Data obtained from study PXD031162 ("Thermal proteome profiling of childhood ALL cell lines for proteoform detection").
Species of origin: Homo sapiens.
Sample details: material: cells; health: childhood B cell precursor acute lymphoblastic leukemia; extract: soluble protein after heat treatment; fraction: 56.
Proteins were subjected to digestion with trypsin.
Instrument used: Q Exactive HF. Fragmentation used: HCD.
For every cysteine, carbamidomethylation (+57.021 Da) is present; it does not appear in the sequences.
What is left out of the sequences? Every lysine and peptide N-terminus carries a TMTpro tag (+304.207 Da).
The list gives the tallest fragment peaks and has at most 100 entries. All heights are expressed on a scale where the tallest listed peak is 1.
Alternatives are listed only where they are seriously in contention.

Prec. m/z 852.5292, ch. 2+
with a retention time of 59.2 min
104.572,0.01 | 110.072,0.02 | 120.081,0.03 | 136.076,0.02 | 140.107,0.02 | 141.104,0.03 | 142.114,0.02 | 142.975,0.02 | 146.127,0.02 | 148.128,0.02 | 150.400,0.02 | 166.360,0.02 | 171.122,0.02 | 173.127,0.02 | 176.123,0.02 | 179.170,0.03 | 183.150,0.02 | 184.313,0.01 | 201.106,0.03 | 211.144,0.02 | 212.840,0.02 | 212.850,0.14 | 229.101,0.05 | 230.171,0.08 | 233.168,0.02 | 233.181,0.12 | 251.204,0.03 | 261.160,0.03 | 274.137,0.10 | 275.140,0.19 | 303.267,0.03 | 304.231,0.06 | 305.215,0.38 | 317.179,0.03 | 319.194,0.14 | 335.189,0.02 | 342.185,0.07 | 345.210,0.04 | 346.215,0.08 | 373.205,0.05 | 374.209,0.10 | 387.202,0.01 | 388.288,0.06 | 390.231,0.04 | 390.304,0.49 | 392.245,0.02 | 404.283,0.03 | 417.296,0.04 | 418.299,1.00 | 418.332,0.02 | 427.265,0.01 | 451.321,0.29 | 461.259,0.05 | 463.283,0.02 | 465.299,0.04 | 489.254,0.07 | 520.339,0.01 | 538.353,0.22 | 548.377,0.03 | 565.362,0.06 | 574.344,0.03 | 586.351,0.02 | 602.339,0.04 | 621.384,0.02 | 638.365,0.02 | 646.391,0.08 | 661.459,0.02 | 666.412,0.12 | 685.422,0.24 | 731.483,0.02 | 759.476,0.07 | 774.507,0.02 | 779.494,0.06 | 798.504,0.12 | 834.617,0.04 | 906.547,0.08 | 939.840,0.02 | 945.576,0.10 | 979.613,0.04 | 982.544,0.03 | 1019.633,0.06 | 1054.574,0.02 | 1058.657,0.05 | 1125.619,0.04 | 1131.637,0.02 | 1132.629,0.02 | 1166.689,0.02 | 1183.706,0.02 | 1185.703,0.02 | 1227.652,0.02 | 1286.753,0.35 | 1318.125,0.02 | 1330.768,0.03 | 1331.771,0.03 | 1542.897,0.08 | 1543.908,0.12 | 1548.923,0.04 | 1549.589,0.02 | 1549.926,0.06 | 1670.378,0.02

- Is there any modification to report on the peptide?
  No, nothing to report.

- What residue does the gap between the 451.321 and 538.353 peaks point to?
  A residue mass of 87.032, that of serine (S), matches the observed gap of 87.032.

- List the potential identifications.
  1. IPMLFLFSK 0.99

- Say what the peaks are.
  451.321 (y1), 538.353 (y2), 685.422 (y3), 798.504 (y4), 945.576 (y5), 1058.657 (y6), 1286.753 (y8), 418.299 (b1), 646.391 (b3), 759.476 (b4), 906.547 (b5), 1019.633 (b6), 1166.689 (b7), 520.339 (y2-H2O), 586.351 (y7-H2O 2+), 390.304 (a1), 731.483 (a4), 201.106 (PM-CO internal), 229.101 (PM internal), 261.160 (LF internal), 342.185 (PML internal), 489.254 (PMLF internal), 602.339 (PMLFL internal), 120.081 (immonium F), 305.215 (tag ion)

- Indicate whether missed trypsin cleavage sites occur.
  None present.

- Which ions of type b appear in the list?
  b1, b3, b4, b5, b6 and b7.

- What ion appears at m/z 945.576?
  For m/z 945.576, the assignment is y5: the last 5 residues (FLFSK), charge 1+.

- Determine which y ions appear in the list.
  y1, y2, y3, y4, y5, y6 and y8.